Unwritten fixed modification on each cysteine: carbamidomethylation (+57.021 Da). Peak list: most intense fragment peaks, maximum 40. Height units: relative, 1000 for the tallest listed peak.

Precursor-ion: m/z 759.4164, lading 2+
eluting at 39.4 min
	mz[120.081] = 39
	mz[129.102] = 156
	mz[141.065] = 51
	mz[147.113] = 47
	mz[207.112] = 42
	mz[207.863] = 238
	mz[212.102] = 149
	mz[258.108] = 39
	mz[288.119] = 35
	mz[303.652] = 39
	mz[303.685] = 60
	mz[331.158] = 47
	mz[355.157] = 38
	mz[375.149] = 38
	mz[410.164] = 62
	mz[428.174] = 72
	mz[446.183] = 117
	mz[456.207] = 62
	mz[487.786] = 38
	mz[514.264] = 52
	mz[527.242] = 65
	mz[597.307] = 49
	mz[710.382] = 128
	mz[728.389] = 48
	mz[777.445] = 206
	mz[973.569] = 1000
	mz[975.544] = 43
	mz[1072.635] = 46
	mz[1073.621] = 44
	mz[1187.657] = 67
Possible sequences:
* ASATDVPVGPYTIVK: fairly confident
Modified residues: none; Elemental formula: C69H112N16O22; Matched intensity: 69%; Bonds covered: 5 of 14; Neutral mass: 1516.818 Da
Ions assigned: 129.102 is y(1)-H2O, 141.065 is b(2)-H2O, 147.113 is y(1), 212.102 is b(3)-H2O, 288.119 is internal-ATD, 331.158 is b(4), 375.149 is internal-SATD, 428.174 is b(5)-H2O, 446.183 is b(5), 514.264 is internal-PVGPY, 527.242 is b(6)-H2O, 777.445 is y(7), 973.569 is y(9), 1072.635 is y(10), 1187.657 is y(11)

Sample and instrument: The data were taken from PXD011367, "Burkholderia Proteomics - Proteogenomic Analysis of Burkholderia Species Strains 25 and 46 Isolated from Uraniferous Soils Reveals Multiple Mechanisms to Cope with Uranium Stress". The sample analysed here came from Burkholderia sp. H5.7(2011). Recorded for this sample: strain: SRS-46; genome: SAMN08567954; material: cells; treatment: untreated (no uranium); dose: 0 µM uranium; time: 1 day; medium: 4 M medium with 0.04% yeast extract. The sample was digested using trypsin. Run on Q Exactive.